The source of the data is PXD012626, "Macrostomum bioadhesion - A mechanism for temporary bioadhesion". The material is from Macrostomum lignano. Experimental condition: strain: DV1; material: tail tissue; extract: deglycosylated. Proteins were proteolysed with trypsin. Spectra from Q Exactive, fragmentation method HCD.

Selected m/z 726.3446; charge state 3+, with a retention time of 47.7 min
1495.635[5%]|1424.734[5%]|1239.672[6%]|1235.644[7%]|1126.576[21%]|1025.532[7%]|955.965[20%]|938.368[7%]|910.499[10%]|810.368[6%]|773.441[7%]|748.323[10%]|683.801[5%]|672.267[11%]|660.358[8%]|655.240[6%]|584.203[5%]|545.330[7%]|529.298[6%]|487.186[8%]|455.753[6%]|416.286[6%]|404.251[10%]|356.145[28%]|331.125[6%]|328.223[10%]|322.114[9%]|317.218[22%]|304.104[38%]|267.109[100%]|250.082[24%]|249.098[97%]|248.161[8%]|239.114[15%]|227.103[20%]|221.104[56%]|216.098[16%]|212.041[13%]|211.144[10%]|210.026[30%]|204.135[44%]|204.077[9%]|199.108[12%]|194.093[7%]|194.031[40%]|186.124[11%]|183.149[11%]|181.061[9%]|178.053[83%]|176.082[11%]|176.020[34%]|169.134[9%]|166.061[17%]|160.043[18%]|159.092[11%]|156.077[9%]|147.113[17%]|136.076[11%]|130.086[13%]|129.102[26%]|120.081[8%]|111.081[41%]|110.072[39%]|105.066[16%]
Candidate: EHPEEMNAITDHLDEVLGK, 0.99
Elemental formula: C92H145N25O34S | Intensity explained: 45% | Cleavages seen: 13 of 18
Labelled peaks: 110.072: imm(H), 129.102: y1-18, 130.086: y1-17, 147.113: y1, 186.124: y2-18, 204.135: y2, 239.114: a2, 249.098: b2-18, 267.109: b2, 317.218: y3, 356.145: internal PEE, 416.286: y4, 455.753: y8^2, 487.186: internal PEEM, 545.330: y5, 660.358: y6, 672.267: internal PEEMNA, 773.441: y7, 910.499: y8, 938.368: b8, 955.965: y17^2, 1025.532: y9, 1126.576: y10, 1424.734: y13